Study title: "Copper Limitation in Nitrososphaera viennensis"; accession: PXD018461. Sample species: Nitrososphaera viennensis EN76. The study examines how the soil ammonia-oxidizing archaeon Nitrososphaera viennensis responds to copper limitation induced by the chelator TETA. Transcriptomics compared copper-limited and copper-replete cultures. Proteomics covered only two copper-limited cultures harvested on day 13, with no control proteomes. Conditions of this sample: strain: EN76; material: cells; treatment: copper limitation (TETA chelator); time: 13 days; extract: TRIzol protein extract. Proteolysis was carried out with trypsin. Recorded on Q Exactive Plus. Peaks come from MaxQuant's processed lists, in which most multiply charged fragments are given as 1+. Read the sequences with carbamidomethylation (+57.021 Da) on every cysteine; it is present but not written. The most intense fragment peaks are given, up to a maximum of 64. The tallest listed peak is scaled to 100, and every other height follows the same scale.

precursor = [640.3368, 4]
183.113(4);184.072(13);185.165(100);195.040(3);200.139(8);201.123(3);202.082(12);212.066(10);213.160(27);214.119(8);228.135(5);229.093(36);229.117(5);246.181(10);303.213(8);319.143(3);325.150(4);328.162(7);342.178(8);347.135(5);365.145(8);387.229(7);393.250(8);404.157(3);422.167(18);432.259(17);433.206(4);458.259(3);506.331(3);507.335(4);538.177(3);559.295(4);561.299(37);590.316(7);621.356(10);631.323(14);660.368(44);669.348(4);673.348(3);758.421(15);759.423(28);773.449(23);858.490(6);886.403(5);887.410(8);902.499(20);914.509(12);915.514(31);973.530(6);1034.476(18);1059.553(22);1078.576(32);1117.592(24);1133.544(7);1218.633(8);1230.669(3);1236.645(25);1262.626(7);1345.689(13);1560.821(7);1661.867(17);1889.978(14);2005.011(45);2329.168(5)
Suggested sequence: IVNNLDDLTSKDLGSAELVEERK
Match probability: 99%
Next best: none close
Modifications: none; Chemical formula: C108H184N30O41; Calculated monoisotopic mass: 2557.3235 Da; Cleavages seen: 16 of 22; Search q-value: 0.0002; Neutral mass: 2557.318 Da
What each peak is: a2 at 185.17; NL-CO internal at 200.14; LD-CO internal at 201.12; b2 at 213.16; VN internal at 214.12; NL internal at 228.14; NN internal at 229.09; LD internal at 229.12; y2 at 303.21; VNN internal at 328.16; NNL internal at 342.18; y6 2+ at 387.23; y3 at 432.26; y10 2+ at 559.30; y4 at 561.30; y5 at 660.37; b6 at 669.35; y12 2+ at 673.35; y6 at 773.45; y7 at 902.50; y8 at 973.53; y19 2+ at 1059.55; y10 at 1117.59; y11 at 1230.67; y12 at 1345.69; y14 at 1560.82; y15 at 1661.87; y17 at 1889.98; y18 at 2005.01; y21-NH3 at 2329.17